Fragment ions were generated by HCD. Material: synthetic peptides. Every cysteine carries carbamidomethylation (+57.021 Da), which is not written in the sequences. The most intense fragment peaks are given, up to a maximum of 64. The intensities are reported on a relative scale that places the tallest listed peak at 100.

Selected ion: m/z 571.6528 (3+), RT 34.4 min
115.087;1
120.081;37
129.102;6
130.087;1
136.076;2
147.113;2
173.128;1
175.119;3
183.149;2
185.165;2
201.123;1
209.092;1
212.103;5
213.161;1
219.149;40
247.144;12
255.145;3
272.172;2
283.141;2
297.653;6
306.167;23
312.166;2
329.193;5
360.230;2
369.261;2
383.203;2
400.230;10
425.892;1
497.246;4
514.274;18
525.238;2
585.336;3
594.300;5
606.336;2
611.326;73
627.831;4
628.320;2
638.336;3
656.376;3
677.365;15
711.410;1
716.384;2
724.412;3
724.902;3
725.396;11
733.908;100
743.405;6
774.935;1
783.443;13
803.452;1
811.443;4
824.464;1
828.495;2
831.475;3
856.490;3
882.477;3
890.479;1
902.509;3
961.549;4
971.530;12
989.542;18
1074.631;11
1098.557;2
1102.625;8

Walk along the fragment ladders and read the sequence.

From precursor m/z 571.6528 and charge 3+, the neutral mass comes to 1711.937 Da.

In the y series, reading runs from the C-terminus and begins at water plus a proton (19.018):
y1 175.119: +156.101 = R
y2 272.172: +97.053 = P
y3 329.193: +57.021 = G
y4 400.230: +71.037 = A
y5 514.274: +114.044 = N
y6 611.326: +97.052 = P
y7 724.412: +113.086 = L/I
y8 811.443: +87.031 = S
y9 882.477: +71.034 = A
y11 1098.557: +216.080 = a gap that fits D + T, or E + S (order open)
Last y -> MH+ (whole peptide): 614.39 = unidentified residues

Take a proton (1.007) as the start and read the b series from the N-terminus:
b2 247.144: +246.137 = a gap that fits F + V (order open)
b3 360.230: +113.086 = L/I
b(n) 831.475: +471.245 = unidentified residues
b(n) 902.509: +71.034 = A
b(n) 989.542: +87.033 = S
b(n) 1102.625: +113.083 = L/I

The complement of y 1098.557 lies 255.16 from b 360.230: a gap that fits R + V (order open)

Together the steps give <246.137>L<255.16><216.080>ASLPNAGPR, with each open stretch written as its mass. Each L may be isoleucine.

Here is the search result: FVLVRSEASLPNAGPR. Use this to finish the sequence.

246.137 = FV (calculated 246.137)
255.16 = VR (calculated 255.170)
216.080 = SE (calculated 216.075)
Peptide mass: 1711.937 Da (calculated).

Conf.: almost certain
Fragment matches: 175.12 y1 +R; 272.17 y2 +P; 329.19 y3 +G; 400.23 y4 +A; 514.27 y5 +N; 611.33 y6 +P; 306.17 y6²⁺; 724.41 y7 +L; 811.44 y8 +S; 882.48 y9 +A; 1098.56 y11 +SE; 627.83 y12²⁺ +R; 677.37 y13²⁺ +V; 733.91 y14²⁺ +L; 783.44 y15²⁺ +V; 247.14 b2 +FV; 360.23 b3 +L; 831.48 b7; 902.51 b8 +A; 989.54 b9 +S; 1102.63 b10 +L; 255.15 y2-NH3; 312.17 y3-NH3; 383.20 y4-NH3; 497.25 y5-NH3; 594.30 y6-NH3; 297.65 y6-NH3²⁺; 724.90 y14-H2O²⁺; 725.40 y14-NH3²⁺; 774.94 y15-NH3²⁺; 971.53 b9-H2O; 219.15 a2; 961.55 a9; 1074.63 a10; 173.13 int(SL-CO); 185.17 int(VL-CO); 201.12 int(SL); 212.10 int(PN); 213.16 int(VL); 283.14 int(PNA); 369.26 int(LVR); 120.08 immonium F